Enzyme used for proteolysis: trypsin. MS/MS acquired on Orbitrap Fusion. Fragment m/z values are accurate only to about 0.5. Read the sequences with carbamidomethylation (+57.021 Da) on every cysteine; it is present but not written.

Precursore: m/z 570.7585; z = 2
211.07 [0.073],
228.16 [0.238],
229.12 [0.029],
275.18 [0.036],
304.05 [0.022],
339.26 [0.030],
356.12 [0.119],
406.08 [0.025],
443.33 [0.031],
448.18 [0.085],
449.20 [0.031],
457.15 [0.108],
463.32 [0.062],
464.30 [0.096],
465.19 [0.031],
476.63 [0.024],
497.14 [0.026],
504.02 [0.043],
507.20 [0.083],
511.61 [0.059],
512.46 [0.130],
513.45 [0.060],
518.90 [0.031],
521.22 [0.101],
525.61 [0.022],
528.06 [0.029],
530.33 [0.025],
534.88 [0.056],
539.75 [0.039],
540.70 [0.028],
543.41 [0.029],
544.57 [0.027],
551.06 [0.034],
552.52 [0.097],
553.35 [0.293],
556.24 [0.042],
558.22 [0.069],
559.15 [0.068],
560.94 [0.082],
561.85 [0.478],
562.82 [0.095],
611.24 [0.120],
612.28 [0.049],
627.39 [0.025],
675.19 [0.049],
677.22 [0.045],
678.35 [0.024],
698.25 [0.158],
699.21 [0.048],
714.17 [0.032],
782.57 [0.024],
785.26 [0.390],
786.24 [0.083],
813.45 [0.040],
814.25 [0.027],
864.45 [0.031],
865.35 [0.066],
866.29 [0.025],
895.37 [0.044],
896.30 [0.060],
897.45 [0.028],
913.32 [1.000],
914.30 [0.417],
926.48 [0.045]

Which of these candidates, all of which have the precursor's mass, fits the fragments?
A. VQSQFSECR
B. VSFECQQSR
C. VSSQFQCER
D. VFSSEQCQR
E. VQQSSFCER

E
Matches among the b and y ions: 9 for A, 4 for B, 4 for C, 4 for D and 13 for E.

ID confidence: 99%
Fragment annotation: y2 304.05 | y3 464.30 | y4 611.24 | y5 698.25 | y6 785.26 | y7 913.32 | y7++ 457.15 | y8++ 521.22 | b2 228.16 | b3 356.12 | b4 443.33 | b5 530.33 | b6 677.22 | y7-H2O 895.37 | y7-NH3 896.30 | y7-H2O++ 448.18 | b2-NH3 211.07 | prec-H2O++ 561.85 | y3 iso1 465.19 | y4 iso1 612.28 | b6 iso1 678.35 | y5 iso1 699.21 | y6 iso1 786.24 | y7-NH3 iso1 897.45 | y7 iso1 914.30